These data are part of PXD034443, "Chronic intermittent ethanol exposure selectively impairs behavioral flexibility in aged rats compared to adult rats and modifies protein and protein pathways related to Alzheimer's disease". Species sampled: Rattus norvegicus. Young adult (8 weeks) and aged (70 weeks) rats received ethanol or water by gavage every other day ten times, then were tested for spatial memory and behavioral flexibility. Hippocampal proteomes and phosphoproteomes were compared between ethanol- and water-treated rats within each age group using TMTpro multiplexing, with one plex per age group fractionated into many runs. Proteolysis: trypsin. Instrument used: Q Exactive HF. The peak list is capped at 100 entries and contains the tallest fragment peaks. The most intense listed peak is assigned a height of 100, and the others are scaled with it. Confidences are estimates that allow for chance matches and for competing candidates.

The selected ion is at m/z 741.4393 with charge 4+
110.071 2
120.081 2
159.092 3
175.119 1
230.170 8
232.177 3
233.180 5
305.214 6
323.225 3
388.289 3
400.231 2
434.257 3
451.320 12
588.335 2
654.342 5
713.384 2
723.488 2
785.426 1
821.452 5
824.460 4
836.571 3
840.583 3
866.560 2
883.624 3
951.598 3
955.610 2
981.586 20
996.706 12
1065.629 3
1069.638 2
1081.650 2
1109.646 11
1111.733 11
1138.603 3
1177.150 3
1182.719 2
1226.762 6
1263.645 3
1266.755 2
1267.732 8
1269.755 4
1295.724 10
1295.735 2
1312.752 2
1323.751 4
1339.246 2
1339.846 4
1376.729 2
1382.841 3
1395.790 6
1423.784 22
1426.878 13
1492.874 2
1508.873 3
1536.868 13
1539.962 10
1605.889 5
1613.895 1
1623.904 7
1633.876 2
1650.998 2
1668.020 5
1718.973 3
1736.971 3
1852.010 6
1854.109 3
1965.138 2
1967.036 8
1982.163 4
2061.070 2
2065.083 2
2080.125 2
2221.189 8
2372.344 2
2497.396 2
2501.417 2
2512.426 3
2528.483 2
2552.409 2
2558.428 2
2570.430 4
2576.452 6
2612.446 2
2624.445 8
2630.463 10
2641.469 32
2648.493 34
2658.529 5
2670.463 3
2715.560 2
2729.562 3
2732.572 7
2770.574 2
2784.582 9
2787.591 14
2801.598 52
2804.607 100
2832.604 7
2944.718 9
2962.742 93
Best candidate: [TMTpro]-EK[TMTpro]N[Deamidated]QWQLSLDDLK[TMTpro]K[TMTpro], probability 0.99
PTMs: a TMTpro tag on the N-terminus, a TMTpro tag on K2, deamidation on N3, a TMTpro tag on K13 and a TMTpro tag on K14; Chemical formula: C109[13C]28H224N24[15N]8O38; Calculated mass: 2961.7281 Da; Precursor mass error: -0.0 ppm; Backbone bonds with an ion: 13 of 13; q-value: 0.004; From protein: 2',3'-cyclic-nucleotide 3'-phosphodiesterase (Cnp, P13233); Order not fixed by the main ion series: none
Labelled peaks: 159.092 (immonium W), 305.214 (whole tag), 434.257 (b1+), 451.320 (y1+), 866.560 (b2+), 883.624 (y2+), 981.586 (b3+), 996.706 (y3+), 1081.650 (a4+), 1109.646 (b4+), 1111.733 (y4+), 1226.762 (y5+), 1267.732 (a5+), 1295.724 (b5+), 1339.846 (y6+), 1395.790 (a6+), 1423.784 (b6+), 1426.878 (y7+), 1508.873 (a7+), 1536.868 (b7+), 1539.962 (y8+), 1605.889 (b8-H2O+), 1623.904 (b8+), 1650.998 (y9-NH3+), 1668.020 (y9+), 1718.973 (b9-H2O+), 1736.971 (b9+), 1852.010 (b10+), 1854.109 (y10+), 1965.138 (y11-NH3+), 1967.036 (b11+), 1982.163 (y11+), 2080.125 (b12+), 2512.426 (b13+), 2962.742 (prec+)